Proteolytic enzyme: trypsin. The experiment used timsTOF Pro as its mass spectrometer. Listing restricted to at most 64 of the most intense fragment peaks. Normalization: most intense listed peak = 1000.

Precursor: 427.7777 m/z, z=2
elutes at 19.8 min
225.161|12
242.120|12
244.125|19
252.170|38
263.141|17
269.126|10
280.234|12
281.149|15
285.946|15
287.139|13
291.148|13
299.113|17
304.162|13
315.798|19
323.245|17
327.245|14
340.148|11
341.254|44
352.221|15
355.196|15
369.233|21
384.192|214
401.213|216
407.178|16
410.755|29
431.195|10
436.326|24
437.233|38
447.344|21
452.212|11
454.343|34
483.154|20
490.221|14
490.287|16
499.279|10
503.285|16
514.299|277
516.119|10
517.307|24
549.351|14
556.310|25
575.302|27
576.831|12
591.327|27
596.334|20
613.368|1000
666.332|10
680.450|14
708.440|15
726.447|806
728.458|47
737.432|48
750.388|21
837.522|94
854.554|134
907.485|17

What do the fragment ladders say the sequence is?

The precursor ion (m/z 427.7777, charge 2+) has a neutral mass of 853.541 Da.

For the y series, read from the C-terminus and start from water plus a proton (19.018):
y2 304.162: +285.144 = a gap, perhaps E + R, or V + W
y3 401.213: +97.051 = P
y4 514.299: +113.086 = L/I
y5 613.368: +99.069 = V
y6 726.447: +113.079 = L/I
Last y ion to MH+: 128.10 = K

b ions in order from the N-terminus, measured from a proton (1.007):
b(n) 341.254: +340.247 = unidentified residues
b(n) 454.343: +113.089 = L/I
From the final b ion to the full peptide (MH+, water subtracted): 382.19 = unidentified residues

Reading, N- to C-terminus: KLVLP{285.144} (unresolved stretches are given as masses). Mass does not tell L from I, so L stands for either.

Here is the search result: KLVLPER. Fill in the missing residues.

285.144: ER, 285.144 by calculation
Whole peptide: calculated 853.539 Da, measured 853.541.

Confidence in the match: secure
Assigned peaks: 613.368 [y5+], 726.447 [y6+], 514.299 [y4+], 401.213 [y3+], 384.192 [y3-NH3+], 341.254 [b3+], 454.343 [b4+], 436.326 [b4-H2O+], 596.334 [y5-NH3+], 323.245 [b3-H2O+], 708.440 [y6-H2O+], 304.162 [y2+], 287.139 [y2-NH3+], 225.161 [b2-NH3+]